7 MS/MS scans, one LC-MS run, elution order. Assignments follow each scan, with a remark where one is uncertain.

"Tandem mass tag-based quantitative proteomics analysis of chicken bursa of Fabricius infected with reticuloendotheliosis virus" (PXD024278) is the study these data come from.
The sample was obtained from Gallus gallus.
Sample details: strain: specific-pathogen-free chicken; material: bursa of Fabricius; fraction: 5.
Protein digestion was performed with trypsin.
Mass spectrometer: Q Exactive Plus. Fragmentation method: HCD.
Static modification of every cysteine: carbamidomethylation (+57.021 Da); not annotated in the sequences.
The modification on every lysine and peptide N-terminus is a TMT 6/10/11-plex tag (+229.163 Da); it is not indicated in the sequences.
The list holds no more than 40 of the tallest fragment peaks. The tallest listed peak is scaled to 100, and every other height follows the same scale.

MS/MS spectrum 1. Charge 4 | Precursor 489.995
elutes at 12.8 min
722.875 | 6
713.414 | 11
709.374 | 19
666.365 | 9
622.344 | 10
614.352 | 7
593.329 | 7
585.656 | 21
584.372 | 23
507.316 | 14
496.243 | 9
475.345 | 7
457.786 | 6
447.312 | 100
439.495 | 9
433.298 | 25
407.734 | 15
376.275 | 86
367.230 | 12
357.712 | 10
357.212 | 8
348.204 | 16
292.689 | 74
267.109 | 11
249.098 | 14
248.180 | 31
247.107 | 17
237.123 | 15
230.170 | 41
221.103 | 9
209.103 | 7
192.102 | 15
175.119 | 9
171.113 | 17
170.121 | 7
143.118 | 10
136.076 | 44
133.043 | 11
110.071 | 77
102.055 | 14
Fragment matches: no ion series assigned
Peptide candidates: unassigned

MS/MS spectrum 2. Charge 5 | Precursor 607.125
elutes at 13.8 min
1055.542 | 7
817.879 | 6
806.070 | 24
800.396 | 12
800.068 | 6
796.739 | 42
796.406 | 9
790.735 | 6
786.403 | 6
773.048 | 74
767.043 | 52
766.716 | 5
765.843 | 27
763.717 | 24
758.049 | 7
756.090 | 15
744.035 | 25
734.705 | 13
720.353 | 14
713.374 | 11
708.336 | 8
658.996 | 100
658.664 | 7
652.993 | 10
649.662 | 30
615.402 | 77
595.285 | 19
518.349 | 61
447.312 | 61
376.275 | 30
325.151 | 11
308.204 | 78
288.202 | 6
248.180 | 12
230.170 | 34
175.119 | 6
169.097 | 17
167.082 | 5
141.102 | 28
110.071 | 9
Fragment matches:
376.275 → y1 +K
447.312 → y2 +A
518.349 → y3 +A
615.402 → y4 +P
308.204 → y4^2
595.285 → b9^2
708.336 → b11^2 +PE
765.843 → b12^2 +D
658.996 → b14^3 +SK
720.353 → b16^3 +PS
744.035 → b17^3 +A
773.048 → b18^3 +S
806.070 → b19^3 +V
141.102 → internal-PA-CO
169.097 → internal-PA
230.170 → tag ion
Peptide candidates:
* SQEDRGETGPEDSKPSASVPAAK picked at isotope +1: almost certain, 99%

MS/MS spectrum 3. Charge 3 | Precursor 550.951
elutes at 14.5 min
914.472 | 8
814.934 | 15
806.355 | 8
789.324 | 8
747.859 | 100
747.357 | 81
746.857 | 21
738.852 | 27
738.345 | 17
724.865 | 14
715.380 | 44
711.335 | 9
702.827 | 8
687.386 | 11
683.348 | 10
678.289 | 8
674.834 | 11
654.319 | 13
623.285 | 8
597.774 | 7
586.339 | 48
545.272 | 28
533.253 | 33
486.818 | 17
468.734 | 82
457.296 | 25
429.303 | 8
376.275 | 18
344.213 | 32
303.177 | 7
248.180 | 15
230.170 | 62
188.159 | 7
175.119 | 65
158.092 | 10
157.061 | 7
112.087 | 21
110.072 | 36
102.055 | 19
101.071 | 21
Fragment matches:
175.119 → y1 +R
303.177 → y2 +Q
545.272 → y4 +QN
914.472 → y7 +LQQ
533.253 → y8^2 +E[Cation:Na]
597.774 → y9^2 +E
654.319 → y10^2 +I
344.213 → b1 +N
457.296 → b2 +I
586.339 → b3 +E
158.092 → y1-NH3
429.303 → a2
101.071 → immonium Q
102.055 → immonium E
112.087 → immonium R-NH3
230.170 → tag ion
Peptide candidates:
* NIEELQQQNQR with a sodium ion in place of a proton (+21.982 Da) (unlocalised): highly likely, 90%

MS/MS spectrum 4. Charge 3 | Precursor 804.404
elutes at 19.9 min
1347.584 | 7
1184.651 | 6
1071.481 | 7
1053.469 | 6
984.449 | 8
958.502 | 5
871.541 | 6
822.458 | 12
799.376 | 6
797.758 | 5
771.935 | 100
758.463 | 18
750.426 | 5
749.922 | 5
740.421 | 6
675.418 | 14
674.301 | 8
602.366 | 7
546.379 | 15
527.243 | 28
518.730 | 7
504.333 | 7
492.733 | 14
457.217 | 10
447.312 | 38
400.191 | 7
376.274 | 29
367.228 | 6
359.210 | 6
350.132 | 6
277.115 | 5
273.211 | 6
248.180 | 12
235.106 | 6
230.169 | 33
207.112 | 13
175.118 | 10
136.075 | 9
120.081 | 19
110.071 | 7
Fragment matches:
376.274 → y1 +K
447.312 → y2 +A
546.379 → y3 +V
675.418 → y4 +E
822.458 → y5 +M[Oxidation]
367.228 → b1 +H
799.376 → b5
400.191 → b5^2
457.217 → b6^2 +N
984.449 → b7 +A
492.733 → b7^2
1071.481 → b8 +S
1347.584 → b10 +FE
674.301 → b10^2
758.463 → y5-CH4SO
871.541 → y6-CH4SO
1053.469 → b8-H2O
527.243 → b8-H2O^2
207.112 → internal-SF-CO
235.106 → internal-SF
277.115 → internal-FE
110.071 → immonium H
120.081 → immonium F
230.169 → tag ion
Peptide candidates:
* HTSEDNASFEQIM[Oxidation]EVAK picked at isotope +1: almost certain, 99%

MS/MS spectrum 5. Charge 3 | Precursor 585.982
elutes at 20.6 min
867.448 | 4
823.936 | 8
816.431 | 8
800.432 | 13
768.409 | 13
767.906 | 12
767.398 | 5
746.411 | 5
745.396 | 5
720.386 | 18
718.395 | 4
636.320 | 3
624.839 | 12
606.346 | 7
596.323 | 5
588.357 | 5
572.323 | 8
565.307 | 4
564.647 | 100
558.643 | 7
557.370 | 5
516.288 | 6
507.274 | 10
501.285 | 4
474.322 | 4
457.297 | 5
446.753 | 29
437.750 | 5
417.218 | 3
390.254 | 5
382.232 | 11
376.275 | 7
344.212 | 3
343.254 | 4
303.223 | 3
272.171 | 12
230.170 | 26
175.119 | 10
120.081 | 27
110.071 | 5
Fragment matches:
175.119 → y1 +R
417.218 → y3 +QN
516.288 → y4 +V
745.396 → y6 +TQ
816.431 → y7 +A
344.212 → b1 +N
507.274 → b2 +Y
606.346 → b3 +V
720.386 → b4 +N
867.448 → b5 +F
120.081 → immonium F
230.170 → tag ion
Peptide candidates:
* NYVNFAATQVQNR picked at isotope +2: almost certain, 99%

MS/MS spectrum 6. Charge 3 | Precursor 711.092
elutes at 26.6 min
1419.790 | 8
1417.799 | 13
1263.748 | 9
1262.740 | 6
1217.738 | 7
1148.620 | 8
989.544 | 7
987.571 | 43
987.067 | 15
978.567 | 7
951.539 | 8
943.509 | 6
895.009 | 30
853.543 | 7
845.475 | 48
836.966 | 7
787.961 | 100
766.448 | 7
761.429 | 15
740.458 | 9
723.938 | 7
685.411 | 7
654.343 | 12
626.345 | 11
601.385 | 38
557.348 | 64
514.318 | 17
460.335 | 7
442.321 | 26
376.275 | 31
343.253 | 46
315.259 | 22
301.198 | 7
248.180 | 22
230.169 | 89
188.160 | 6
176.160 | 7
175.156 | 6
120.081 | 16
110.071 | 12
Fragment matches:
376.275 → y1 +K
601.385 → y3 +PQ
301.198 → y3^2
723.938 → y10^2
787.961 → y12^2 +GA
845.475 → y13^2 +N[Deamidated]
895.009 → y14^2 +V
343.253 → b1 +L
442.321 → b2 +V
557.348 → b3 +N[Deamidated]
685.411 → b5 +GA
1148.620 → b9
740.458 → y4-NH3
853.543 → y5-NH3
836.966 → y13-NH3^2
315.259 → a1
120.081 → immonium F
230.169 → tag ion
Peptide candidates:
* LVN[Deamidated]GATQSFIIRPQK: almost certain, 99%

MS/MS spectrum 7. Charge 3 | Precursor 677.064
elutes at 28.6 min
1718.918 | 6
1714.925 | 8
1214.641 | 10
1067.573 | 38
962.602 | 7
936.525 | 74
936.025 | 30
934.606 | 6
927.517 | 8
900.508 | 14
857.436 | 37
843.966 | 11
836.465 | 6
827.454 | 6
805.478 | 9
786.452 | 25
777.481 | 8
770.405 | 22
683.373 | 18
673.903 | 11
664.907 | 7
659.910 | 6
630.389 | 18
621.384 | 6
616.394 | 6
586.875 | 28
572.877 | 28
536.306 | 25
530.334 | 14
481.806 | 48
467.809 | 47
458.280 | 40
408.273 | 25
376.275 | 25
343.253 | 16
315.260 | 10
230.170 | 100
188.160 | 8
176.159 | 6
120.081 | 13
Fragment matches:
376.275 → y1 +K
536.306 → y2 +C
683.373 → y3 +F
770.405 → y4 +S
857.436 → y5 +S
1067.573 → y7 +PL
1214.641 → y8 +F
786.452 → y9^2 +K
843.966 → y10^2 +N[Deamidated]
343.253 → b1 +I
458.280 → b2 +N[Deamidated]
408.273 → b3^2 +K
962.602 → b4 +F
481.806 → b4^2
530.334 → b5^2 +P
586.875 → b6^2 +L
630.389 → b7^2 +S
673.903 → b8^2 +S
827.454 → b10^2 +FC
621.384 → b7-H2O^2
664.907 → b8-H2O^2
315.260 → a1
934.606 → a4
120.081 → immonium F
230.170 → tag ion
Peptide candidates:
* IN[Deamidated]KFPLSSFCK: almost certain, 99%